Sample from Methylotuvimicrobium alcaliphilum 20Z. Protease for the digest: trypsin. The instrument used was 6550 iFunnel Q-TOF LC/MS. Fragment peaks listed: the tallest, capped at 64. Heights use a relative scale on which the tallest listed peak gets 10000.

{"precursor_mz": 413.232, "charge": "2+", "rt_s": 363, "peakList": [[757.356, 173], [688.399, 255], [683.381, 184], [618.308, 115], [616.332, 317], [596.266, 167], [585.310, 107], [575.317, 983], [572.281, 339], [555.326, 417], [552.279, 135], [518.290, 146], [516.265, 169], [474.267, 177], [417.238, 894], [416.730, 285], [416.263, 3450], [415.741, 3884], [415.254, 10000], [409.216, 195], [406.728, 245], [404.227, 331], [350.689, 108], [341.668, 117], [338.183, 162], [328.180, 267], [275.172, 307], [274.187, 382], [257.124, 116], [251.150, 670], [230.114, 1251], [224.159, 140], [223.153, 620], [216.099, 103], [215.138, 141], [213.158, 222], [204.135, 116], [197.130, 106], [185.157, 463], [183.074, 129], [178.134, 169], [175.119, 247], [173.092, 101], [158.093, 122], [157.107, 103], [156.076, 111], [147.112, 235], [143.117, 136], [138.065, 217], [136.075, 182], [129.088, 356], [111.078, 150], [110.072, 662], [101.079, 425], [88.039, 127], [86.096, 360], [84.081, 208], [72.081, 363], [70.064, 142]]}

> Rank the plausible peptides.
HLTAEVR, 99%

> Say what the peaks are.
72.081 [imm V], 86.096 [imm L/I], 110.072 [imm H], 157.107 [y1-H2O+], 158.093 [y1-NH3+], 175.119 [y1+], 223.153 [a2+], 224.159 [a2+ isotope], 251.150 [b2+], 274.187 [y2+], 404.227 [precursor-H2O++], 474.267 [y4+], 552.279 [b5+], 575.317 [y5+], 688.399 [y6+]